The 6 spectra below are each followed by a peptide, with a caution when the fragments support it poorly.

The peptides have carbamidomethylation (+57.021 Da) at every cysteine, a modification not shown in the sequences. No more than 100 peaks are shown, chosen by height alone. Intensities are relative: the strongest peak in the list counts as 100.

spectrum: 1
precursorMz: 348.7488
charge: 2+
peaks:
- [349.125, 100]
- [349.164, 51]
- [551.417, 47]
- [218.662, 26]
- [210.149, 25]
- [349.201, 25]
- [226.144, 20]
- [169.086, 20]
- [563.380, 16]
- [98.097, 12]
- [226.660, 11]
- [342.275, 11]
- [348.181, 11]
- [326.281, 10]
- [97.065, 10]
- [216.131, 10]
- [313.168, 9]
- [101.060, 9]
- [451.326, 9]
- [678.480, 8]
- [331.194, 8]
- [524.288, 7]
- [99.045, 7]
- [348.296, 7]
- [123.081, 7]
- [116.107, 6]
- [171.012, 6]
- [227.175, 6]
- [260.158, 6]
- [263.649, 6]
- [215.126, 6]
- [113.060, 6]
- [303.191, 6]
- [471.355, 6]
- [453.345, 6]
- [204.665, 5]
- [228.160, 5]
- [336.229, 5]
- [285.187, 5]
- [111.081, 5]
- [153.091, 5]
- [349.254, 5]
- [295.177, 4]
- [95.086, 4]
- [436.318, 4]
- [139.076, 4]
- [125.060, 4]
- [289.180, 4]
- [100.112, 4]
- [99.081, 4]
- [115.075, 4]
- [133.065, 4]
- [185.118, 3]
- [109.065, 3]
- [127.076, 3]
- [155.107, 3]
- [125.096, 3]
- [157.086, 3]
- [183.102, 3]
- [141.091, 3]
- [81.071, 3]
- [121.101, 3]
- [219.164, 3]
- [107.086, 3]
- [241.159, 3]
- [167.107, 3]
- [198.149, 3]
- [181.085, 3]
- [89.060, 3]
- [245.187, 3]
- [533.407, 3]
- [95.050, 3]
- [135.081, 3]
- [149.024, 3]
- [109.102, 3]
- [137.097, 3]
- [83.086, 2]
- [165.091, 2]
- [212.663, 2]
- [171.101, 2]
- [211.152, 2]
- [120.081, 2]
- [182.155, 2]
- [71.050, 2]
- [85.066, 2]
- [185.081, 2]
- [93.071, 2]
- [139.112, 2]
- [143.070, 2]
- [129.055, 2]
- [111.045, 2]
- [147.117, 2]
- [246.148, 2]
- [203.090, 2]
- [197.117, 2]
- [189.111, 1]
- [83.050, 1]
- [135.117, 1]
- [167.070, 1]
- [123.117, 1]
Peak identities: no ion series assigned
Peptide matches: no reliable match

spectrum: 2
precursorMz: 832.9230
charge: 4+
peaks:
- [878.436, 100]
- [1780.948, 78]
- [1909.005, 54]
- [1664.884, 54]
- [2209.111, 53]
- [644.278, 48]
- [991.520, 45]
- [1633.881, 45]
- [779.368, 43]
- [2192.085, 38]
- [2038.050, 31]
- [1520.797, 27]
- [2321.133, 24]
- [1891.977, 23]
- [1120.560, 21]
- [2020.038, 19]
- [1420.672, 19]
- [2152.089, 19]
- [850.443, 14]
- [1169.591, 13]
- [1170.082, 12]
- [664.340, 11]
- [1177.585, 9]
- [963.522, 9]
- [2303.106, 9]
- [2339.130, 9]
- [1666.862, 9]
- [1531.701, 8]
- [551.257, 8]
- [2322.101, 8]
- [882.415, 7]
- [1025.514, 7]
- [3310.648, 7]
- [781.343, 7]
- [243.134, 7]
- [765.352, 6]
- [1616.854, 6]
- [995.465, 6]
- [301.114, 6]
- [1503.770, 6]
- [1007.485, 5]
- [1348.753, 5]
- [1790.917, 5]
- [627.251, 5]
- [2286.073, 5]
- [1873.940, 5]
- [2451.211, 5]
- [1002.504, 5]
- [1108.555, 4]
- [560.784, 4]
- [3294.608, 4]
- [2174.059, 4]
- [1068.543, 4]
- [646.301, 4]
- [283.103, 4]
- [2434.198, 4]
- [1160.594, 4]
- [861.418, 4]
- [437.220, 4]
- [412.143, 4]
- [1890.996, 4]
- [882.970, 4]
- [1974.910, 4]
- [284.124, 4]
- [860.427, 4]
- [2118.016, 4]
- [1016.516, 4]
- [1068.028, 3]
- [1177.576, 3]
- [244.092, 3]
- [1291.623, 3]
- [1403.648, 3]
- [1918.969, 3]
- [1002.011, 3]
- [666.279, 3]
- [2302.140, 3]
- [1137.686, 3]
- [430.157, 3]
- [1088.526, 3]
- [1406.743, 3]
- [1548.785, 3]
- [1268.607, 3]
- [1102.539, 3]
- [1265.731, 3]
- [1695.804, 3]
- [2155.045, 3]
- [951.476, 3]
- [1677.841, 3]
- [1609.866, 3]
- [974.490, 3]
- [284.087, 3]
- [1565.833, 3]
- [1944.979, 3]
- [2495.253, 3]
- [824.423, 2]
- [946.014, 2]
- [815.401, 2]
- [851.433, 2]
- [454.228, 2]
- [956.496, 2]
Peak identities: no ion series assigned
Peptide matches: unknown

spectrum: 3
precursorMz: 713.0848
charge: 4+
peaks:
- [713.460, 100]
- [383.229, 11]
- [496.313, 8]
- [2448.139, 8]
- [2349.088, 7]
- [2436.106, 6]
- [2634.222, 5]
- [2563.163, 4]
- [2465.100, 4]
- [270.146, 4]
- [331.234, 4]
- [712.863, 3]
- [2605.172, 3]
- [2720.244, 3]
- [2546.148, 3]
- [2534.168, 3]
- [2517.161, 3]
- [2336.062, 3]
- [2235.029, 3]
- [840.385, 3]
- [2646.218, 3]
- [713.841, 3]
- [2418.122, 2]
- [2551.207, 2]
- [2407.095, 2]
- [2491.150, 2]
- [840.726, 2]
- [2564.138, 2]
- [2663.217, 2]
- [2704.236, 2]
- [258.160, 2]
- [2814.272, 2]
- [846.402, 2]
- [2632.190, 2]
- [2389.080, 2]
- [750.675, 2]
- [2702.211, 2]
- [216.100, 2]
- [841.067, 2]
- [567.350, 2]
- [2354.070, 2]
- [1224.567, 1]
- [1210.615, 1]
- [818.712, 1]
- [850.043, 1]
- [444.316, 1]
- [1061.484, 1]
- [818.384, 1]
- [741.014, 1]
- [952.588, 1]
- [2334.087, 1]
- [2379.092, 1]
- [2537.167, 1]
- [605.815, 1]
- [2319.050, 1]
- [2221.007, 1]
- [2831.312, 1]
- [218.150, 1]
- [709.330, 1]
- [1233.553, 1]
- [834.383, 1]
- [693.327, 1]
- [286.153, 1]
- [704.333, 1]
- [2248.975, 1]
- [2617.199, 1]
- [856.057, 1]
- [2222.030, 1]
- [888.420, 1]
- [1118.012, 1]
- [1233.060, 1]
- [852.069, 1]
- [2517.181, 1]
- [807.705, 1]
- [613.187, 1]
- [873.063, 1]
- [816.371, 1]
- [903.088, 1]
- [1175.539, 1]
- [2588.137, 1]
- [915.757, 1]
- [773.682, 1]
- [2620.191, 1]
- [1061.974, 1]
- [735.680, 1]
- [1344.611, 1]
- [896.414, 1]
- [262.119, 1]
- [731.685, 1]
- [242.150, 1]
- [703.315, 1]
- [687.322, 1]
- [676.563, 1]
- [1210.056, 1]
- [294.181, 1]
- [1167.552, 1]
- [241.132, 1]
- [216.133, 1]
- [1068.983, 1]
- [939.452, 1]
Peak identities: no ion series assigned
Peptide matches: none found

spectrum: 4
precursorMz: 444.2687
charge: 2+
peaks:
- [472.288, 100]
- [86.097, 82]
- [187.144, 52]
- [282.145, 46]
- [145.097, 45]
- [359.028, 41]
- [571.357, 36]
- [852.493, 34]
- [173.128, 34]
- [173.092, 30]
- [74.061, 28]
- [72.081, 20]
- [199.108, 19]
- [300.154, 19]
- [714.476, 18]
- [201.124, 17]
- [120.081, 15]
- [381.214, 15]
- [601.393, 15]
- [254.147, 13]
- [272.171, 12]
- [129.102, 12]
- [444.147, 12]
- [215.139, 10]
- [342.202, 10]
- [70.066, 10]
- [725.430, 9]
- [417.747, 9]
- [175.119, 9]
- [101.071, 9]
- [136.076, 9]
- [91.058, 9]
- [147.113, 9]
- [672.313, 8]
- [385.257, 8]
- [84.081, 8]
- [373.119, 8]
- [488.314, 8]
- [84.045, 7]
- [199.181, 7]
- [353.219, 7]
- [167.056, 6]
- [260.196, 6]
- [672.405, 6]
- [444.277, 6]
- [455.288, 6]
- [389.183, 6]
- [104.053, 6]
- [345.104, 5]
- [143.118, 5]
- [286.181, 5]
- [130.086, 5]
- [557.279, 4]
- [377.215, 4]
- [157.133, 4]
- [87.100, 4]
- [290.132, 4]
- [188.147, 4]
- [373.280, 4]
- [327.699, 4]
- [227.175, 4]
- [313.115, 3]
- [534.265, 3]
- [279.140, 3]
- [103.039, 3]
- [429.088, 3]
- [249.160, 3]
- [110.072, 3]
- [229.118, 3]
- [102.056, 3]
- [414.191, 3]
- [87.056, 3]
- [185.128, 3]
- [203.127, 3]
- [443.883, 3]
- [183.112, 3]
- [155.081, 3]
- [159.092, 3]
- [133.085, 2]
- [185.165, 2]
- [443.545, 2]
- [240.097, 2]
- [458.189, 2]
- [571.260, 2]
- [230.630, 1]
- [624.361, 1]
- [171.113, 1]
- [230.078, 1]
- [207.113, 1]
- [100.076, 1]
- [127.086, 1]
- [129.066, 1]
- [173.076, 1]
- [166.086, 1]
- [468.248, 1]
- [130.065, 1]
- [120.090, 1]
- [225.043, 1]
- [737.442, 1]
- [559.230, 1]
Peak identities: 175.119 y1 +R | 272.171 y2 +P | 385.257 y3 +L | 472.288 y4 +S | 571.357 y5 +V | 286.181 y5^2 | 672.405 y6 +T | 327.699 y6-H2O^2 | 199.108 b2-NH3 | 300.154 b3-NH3 | 70.066 imm(P) | 72.081 imm(V) | 74.061 imm(T) | 84.081 imm(K-NH3) | 86.097 imm(L/I) | 87.100 imm(L/I) iso1
Peptide matches:
1. SKTVSLPR	fair, 75%
2. other	speculative, 25%

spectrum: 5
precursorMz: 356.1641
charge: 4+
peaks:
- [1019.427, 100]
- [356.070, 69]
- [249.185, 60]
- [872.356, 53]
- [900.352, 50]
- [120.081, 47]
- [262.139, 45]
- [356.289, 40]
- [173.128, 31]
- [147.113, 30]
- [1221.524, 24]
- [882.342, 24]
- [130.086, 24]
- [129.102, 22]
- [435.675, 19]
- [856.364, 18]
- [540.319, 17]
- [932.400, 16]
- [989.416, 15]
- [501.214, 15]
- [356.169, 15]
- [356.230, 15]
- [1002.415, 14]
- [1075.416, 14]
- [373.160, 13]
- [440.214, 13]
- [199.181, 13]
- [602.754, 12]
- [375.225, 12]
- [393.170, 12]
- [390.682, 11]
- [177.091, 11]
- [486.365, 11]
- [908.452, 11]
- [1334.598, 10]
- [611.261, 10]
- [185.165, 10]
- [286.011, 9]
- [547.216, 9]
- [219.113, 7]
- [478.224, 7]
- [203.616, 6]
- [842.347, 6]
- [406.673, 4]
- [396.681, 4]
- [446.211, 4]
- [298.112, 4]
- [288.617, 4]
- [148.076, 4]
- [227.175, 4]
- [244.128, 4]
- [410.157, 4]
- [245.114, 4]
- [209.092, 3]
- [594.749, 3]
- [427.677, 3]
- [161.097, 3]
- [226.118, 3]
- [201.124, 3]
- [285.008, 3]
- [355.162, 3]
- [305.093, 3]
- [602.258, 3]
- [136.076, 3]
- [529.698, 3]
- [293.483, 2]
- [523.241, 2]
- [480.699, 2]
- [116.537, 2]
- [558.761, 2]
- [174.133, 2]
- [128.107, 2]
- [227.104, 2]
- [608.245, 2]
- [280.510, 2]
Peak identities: no ion series assigned
Peptide matches: no peptide assigned

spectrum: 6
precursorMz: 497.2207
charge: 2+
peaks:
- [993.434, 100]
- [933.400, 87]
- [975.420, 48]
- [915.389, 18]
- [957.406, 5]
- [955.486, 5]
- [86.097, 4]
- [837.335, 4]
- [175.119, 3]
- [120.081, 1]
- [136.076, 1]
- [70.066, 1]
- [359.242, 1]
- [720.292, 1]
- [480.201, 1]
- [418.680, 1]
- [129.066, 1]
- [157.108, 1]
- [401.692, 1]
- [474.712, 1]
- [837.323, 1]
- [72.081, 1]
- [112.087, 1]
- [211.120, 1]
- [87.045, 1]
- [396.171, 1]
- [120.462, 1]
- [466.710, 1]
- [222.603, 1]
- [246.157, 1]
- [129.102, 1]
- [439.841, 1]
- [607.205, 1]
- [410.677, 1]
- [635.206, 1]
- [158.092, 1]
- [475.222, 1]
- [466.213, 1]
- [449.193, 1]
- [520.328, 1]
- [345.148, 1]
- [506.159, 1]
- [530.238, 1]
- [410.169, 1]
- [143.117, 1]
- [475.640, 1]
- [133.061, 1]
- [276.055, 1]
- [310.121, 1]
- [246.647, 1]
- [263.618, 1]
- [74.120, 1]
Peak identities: no ion series assigned
Peptide matches: unknown

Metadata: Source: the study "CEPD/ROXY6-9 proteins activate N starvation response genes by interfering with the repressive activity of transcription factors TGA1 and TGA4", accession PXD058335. The sample was obtained from Arabidopsis thaliana. Digestion protease: trypsin. Tandem mass spectra were obtained on Q Exactive HF. Charge deconvolution was applied to those fragments whose charge was readable.